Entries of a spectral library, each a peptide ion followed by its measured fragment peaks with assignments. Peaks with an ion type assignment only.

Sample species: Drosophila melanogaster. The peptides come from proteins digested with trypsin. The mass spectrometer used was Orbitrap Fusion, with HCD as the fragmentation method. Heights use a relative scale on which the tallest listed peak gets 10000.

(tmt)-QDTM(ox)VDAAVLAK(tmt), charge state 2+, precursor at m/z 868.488
230.170 <7681> tag ion; 330.234 <1531> a1; 358.229 <1407> b1; 376.275 <4023> y1; 401.270 <555> y6^2
447.313 <2444> y2; 473.255 <3584> b2; 546.309 <552> a3; 560.397 <2167> y3; 574.303 <938> b3
657.341 <987> b4-64; 659.465 <1099> y4; 721.339 <564> b4; 730.502 <822> y5; 756.409 <653> b5-64
801.539 <2340> y6; 836.488 <10000> parent-64^2; 871.436 <2812> b6-64; 916.567 <1101> y7; 935.435 <662> b6
942.473 <1040> b7-64; 1013.510 <1592> b8-64; 1015.634 <498> y8; 1077.508 <485> b8; 1098.673 <444> y9-64
1112.578 <1492> b9-64; 1176.574 <379> b9; 1199.720 <671> y10-64; 1225.664 <821> b10-64; 1296.700 <400> b11-64
1314.750 <403> y11-64
Estimated confidence: secure, 99%

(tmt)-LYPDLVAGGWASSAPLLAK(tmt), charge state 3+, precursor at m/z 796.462
136.076 <380> Y immonium; 159.092 <7168> W immonium; 183.149 <1427> internal PL-28; 211.144 <1511> internal PL; 216.113 <355> internal GW-28
229.118 <299> internal DL; 230.170 <3650> tag ion; 244.108 <533> internal GW; 301.129 <539> internal GGW; 315.259 <465> a1
324.228 <403> internal PLL; 326.170 <313> internal PDL; 343.254 <1423> b1; 372.166 <324> internal AGGW; 376.275 <4856> y1
385.770 <609> y5^2; 447.312 <5767> y2; 506.317 <2610> b2; 560.396 <4070> y3; 673.480 <1107> y4
718.397 <4490> b4; 770.533 <10000> y5; 831.481 <6182> b5; 841.571 <1191> y6; 902.554 <427> a6
928.603 <828> y7; 930.550 <3357> b6; 1001.586 <1754> b7; 1002.589 <1771> b7 13C; 1015.634 <1163> y8
1058.608 <1254> b8; 1086.668 <532> y9; 1115.628 <5620> b9; 1301.711 <291> b10; 1302.710 <346> b10 13C
Estimated confidence: secure, 99%

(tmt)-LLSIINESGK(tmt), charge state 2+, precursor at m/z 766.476
201.123 <223> internal LS; 230.170 <10000> tag ion; 315.259 <2818> a1; 343.254 <5313> b1; 376.276 <2348> y1
428.343 <698> a2; 433.297 <1707> y2; 456.338 <3433> b2; 515.375 <511> a3; 520.329 <2906> y3
525.360 <946> b3-18; 543.370 <5359> b3; 628.460 <1128> a4; 631.362 <361> y4-18; 638.444 <1339> b4-18
649.372 <1368> y4; 656.454 <3044> b4; 741.544 <276> a5; 746.388 <439> y5-17; 757.471 <512> parent-18^2
757.968 <767> parent-17^2; 763.415 <3829> y5; 769.538 <1972> b5; 876.499 <3618> y6; 883.582 <1036> b6
984.628 <250> a7; 989.583 <1272> y7; 1012.624 <1179> b7; 1076.615 <2790> y8; 1099.656 <498> b8
1189.699 <2015> y9
Estimated confidence: secure, 99%

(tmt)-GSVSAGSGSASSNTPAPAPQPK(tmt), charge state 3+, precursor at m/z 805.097
216.098 <624> internal SAG; 230.170 <10000> tag ion; 349.723 <563> y4^2; 376.275 <1376> y1; 473.291 <627> b3
473.328 <5677> y2; 560.324 <661> b4; 688.383 <643> b6; 698.440 <3203> y4; 769.477 <444> y5
775.416 <531> b7; 832.436 <538> b8; 866.531 <1195> y6; 919.468 <692> b9; 990.505 <586> b10
1034.616 <538> y8; 1077.541 <398> b11; 1078.539 <518> b11 13C
Estimated confidence: secure, 99%